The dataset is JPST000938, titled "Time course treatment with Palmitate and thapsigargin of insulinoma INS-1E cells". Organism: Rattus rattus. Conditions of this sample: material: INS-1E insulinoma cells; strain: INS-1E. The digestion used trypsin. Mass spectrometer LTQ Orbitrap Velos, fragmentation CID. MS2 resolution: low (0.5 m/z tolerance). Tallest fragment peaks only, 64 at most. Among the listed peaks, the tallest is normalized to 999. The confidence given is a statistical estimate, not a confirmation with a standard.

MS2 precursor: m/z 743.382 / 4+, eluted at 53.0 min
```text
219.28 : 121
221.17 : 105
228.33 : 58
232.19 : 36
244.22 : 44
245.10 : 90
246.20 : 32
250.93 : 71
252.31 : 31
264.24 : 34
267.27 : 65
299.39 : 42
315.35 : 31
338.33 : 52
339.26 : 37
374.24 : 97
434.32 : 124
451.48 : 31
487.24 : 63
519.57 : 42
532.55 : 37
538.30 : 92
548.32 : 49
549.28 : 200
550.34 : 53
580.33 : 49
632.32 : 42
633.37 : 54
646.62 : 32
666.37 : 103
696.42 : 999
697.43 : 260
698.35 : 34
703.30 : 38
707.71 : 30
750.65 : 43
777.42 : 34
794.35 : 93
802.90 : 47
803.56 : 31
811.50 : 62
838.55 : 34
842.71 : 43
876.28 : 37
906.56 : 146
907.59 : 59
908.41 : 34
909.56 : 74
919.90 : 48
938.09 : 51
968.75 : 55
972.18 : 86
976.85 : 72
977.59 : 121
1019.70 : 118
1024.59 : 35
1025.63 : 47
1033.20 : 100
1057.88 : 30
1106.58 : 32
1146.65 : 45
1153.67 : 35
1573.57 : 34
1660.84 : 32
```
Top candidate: (itraq8)-EDM(ox)PIINSFFK(itraq8)DDQQSLYR, 99%
Chemical formula: C118[13C]14H204N32[15N]2O41S
Share of listed intensity explained: 54%
Backbone bonds with an ion: 13 of 18
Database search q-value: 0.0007
Measured neutral mass: 2969.499 Da
Stretches of unproven order: P4-I5, N7-S8, F9-K11, Y18-R19
Matched peaks: 338.33 (y2), 434.32 (b1), 451.48 (y3), 538.30 (y4), 549.28 (b2), 550.34 (b2+i), 666.37 (y5), 696.42 (b3), 697.43 (b3+i), 777.42 (y6-NH3), 794.35 (y6), 876.28 (y11^2), 906.56 (b5), 907.59 (b5+i), 909.56 (y7), 976.85 (y13^2), 1019.70 (b6), 1024.59 (y8), 1033.20 (y14^2)